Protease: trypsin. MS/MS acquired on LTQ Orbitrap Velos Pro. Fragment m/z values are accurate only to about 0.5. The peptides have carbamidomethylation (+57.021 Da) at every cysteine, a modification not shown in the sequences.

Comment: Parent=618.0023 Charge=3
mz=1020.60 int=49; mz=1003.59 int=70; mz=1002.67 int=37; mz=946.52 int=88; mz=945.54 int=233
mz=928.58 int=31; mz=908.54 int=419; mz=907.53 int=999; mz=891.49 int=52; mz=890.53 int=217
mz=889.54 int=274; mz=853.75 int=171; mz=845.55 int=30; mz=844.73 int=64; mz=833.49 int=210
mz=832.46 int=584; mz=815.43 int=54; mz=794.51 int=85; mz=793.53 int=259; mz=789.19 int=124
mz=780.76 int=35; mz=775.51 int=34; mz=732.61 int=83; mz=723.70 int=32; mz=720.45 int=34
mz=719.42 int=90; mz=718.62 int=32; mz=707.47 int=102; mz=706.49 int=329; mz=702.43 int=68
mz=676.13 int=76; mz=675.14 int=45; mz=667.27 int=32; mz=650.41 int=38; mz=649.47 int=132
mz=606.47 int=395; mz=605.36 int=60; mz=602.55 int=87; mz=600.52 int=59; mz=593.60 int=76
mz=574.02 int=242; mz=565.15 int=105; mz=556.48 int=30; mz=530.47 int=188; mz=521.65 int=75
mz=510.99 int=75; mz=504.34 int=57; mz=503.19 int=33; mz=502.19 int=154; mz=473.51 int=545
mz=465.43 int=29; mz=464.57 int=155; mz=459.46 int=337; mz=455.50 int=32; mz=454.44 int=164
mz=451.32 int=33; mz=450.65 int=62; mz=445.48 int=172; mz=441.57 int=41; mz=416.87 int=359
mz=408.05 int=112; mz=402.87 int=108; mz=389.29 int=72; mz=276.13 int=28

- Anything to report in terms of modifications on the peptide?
  Yes, it is modified: oxidation on M3.

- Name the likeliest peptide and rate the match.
  * DKM[Oxidation]LTNLINSGFILEK | firm, 99%

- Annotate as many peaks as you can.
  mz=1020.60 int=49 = y9; mz=1003.59 int=70 = y9-NH3; mz=1002.67 int=37 = unassigned; mz=946.52 int=88 = b8 M+1; mz=945.54 int=233 = b8
mz=928.58 int=31 = unassigned; mz=908.54 int=419 = y8 M+1; mz=907.53 int=999 = y8; mz=891.49 int=52 = unassigned; mz=890.53 int=217 = unassigned
mz=889.54 int=274 = y8-H2O; mz=853.75 int=171 = b15^2; mz=845.55 int=30 = unassigned; mz=844.73 int=64 = unassigned; mz=833.49 int=210 = b7 M+1
mz=832.46 int=584 = b7; mz=815.43 int=54 = b7-NH3; mz=794.51 int=85 = y7 M+1; mz=793.53 int=259 = y7; mz=789.19 int=124 = b14^2
mz=780.76 int=35 = unassigned; mz=775.51 int=34 = y7-H2O; mz=732.61 int=83 = b13^2; mz=723.70 int=32 = unassigned; mz=720.45 int=34 = b6 M+1
mz=719.42 int=90 = b6; mz=718.62 int=32 = unassigned; mz=707.47 int=102 = y6 M+1; mz=706.49 int=329 = y6; mz=702.43 int=68 = b6-NH3
mz=676.13 int=76 = unassigned; mz=675.14 int=45 = y12^2; mz=667.27 int=32 = unassigned; mz=650.41 int=38 = y5 M+1; mz=649.47 int=132 = y5
mz=606.47 int=395 = unassigned; mz=605.36 int=60 = b5; mz=602.55 int=87 = b11^2; mz=600.52 int=59 = unassigned; mz=593.60 int=76 = unassigned
mz=574.02 int=242 = b10^2; mz=565.15 int=105 = unassigned; mz=556.48 int=30 = unassigned; mz=530.47 int=188 = b9^2; mz=521.65 int=75 = unassigned
mz=510.99 int=75 = y9^2; mz=504.34 int=57 = b4; mz=503.19 int=33 = unassigned; mz=502.19 int=154 = unassigned; mz=473.51 int=545 = b8^2
mz=465.43 int=29 = unassigned; mz=464.57 int=155 = unassigned; mz=459.46 int=337 = unassigned; mz=455.50 int=32 = unassigned; mz=454.44 int=164 = y8^2
mz=451.32 int=33 = unassigned; mz=450.65 int=62 = unassigned; mz=445.48 int=172 = y8-H2O^2; mz=441.57 int=41 = unassigned; mz=416.87 int=359 = b7^2
mz=408.05 int=112 = unassigned; mz=402.87 int=108 = unassigned; mz=389.29 int=72 = y3; mz=276.13 int=28 = y2

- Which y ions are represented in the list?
  y2, y3, y5, y6, y7, y8, y9 and y12.